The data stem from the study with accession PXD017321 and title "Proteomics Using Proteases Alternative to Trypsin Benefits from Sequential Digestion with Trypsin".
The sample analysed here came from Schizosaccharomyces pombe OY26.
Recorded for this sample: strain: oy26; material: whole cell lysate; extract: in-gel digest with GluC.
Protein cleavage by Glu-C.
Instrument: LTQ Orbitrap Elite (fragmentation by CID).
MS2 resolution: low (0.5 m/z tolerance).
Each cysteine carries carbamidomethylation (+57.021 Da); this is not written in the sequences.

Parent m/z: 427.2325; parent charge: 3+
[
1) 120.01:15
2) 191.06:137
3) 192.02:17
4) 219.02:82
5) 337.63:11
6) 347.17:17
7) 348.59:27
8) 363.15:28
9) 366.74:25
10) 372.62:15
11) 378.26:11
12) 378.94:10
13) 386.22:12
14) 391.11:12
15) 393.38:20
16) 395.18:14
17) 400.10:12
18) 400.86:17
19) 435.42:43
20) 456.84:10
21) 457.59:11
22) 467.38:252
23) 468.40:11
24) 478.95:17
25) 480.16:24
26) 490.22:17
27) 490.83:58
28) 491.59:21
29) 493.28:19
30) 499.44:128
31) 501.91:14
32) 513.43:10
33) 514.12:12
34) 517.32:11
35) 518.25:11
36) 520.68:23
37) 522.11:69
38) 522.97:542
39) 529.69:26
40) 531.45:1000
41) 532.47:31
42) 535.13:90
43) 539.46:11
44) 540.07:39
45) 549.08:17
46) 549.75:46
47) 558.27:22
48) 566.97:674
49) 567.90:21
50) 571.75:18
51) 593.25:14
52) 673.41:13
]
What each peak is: 467.38 = y8 2+ | 191.06 = a2 | 219.02 = y2 or b2 | 531.45 = y9 2+ or b9 2+ | 566.97 = y10 2+ or b10 2+
Peptide call: FAQLM[+15.9949]AKRVAE - very strong
PTMs: oxidation on M5 | Molecular formula: C56H94N16O16S | Share of listed intensity explained: 56% | Bond coverage: 1 of 10 | Measured neutral mass: 1278.676 Da